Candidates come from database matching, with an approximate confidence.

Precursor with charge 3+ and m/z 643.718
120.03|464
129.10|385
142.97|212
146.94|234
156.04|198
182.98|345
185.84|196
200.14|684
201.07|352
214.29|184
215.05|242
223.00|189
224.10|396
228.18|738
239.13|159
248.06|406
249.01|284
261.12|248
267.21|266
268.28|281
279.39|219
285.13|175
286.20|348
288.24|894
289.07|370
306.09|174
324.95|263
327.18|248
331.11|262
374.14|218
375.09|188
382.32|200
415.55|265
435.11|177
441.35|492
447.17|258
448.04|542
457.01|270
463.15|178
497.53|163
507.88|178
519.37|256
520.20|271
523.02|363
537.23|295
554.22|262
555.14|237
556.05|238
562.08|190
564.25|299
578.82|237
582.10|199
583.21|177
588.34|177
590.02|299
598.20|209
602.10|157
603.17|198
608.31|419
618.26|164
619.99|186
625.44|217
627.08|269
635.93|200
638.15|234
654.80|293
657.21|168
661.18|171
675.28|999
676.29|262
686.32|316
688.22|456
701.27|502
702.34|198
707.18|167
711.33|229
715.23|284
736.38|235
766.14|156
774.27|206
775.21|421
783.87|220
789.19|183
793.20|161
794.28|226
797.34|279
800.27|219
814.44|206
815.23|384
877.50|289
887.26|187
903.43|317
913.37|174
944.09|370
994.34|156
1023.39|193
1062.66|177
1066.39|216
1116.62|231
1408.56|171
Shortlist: {"NINVIFIVLEVGVATVTK": "99%"}
Mods: none; Elemental formula: C90H153N21O25; Monoisotopic mass: 1928.1346 Da; Cleavages seen: 13 of 17; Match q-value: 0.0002; Protein: SOSS complex subunit B homolog (CG5181, Q9VM17); Location: 18-35; Taxon: Drosophila melanogaster; Observed mass: 1928.132 Da
Labelled peaks:
- Imm-F, 120.03
- y1-H2O, 129.10
- y1, 146.94
- a2, 200.14
- b2, 228.18
- y2, 248.06
- y4, 448.04
- y5, 519.37
- b5-NH3, 537.23
- b5, 554.22
- y6, 618.26
- y7, 675.28
- y7 isotope, 676.29
- y13 2+, 688.22
- b6, 701.27
- b6 isotope, 702.34
- y8, 774.27
- b7-NH3, 797.34
- b7, 814.44
- y9, 903.43
- b8, 913.37

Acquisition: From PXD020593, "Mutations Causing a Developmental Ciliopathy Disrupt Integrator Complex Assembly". Species listed for the study: Drosophila melanogaster and Homo sapiens. Proteolytic enzyme: trypsin. Mass spectrometer: Orbitrap Fusion. Fragment m/z values are accurate only to about 0.5.